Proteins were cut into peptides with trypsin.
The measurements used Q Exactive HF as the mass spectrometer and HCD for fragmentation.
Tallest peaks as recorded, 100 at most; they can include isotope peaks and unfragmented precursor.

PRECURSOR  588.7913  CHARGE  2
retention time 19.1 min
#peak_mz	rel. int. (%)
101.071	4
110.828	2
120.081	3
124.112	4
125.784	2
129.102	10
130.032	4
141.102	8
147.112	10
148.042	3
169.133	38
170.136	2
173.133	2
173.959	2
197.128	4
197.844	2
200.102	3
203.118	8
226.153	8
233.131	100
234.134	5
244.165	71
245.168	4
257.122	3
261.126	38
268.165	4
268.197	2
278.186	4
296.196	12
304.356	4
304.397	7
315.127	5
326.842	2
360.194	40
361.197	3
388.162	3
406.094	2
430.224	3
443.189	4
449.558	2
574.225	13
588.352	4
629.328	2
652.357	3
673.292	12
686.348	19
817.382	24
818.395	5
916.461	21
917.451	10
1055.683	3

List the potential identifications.
M[Oxidation]IVMGAQADPK [0.99]

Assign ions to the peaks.
101.071 (immonium Q), 129.102 (y1-H2O), 147.112 (y1), 197.128 (b2-CH4SO), 200.102 (internal AQ), 226.153 (y2-H2O), 233.131 (a2), 234.134 (a2 M+1), 244.165 (y2), 245.168 (y2 M+1), 257.122 (internal GAQ), 261.126 (b2), 296.196 (b3-CH4SO), 315.127 (internal QAD), 360.194 (b3), 361.197 (b3 M+1), 388.162 (internal MGAQ), 430.224 (y4), 629.328 (y6), 686.348 (y7), 817.382 (y8), 916.461 (y9)

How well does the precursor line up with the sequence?
m/z (calc) = 588.7912; error = +0.2 ppm.

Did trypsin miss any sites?
Missed sites: 0.

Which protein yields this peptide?
Peridinin-chlorophyll a-binding protein (PCP, A0A2U8YM09), residues 100 to 110; the same sequence is also encoded elsewhere (other genes: 1).